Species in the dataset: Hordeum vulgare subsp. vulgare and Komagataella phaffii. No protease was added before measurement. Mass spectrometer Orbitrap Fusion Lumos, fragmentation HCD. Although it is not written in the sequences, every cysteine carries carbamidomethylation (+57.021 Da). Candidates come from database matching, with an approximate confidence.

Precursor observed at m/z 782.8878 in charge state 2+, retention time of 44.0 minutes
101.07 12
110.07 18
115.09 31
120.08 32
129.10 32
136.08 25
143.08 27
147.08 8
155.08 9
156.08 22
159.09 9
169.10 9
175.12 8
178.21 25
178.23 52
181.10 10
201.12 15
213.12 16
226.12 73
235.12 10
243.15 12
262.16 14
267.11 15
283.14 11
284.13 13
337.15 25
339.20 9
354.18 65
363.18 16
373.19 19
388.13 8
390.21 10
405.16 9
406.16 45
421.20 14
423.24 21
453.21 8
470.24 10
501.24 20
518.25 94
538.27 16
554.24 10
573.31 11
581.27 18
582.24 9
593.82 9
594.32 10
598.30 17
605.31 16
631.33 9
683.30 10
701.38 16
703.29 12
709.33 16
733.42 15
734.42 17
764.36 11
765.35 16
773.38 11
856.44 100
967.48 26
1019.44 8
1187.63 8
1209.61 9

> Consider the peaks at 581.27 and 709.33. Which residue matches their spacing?
Measured gap 128.06 versus residue mass 128.06: a match to glutamine (Q).

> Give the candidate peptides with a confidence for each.
(-17.03)-QPFPQQPQLPHQH - 99%

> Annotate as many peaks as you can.
856.44 y7+, 518.25 y4+, 354.18 internal-PQQ, 120.08 immonium F, 967.48 y8-NH3+, 156.08 y1+, 501.24 internal-FPQQ, 373.19 internal-FPQ, 110.07 immonium H, 581.27 b5+, 598.30 internal-PFPQQ, 701.38 internal-PQLPHQ, 709.33 b6+, 363.18 internal-PHQ, 605.31 y10++, 267.11 y2-NH3+, 421.20 y3+, 284.13 y2+, 101.07 immonium Q, 573.31 internal-PQLPH, 470.24 internal-PFPQ, 181.10 a2+, 631.33 y5+, 339.20 internal-PQL, 1209.61 y10+, 453.21 b4+

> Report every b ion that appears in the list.
b4, b5 and b6.

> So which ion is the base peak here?
Assignment for m/z 856.44: y7+, i.e. the last 7 residues (PQLPHQH), charge 1+.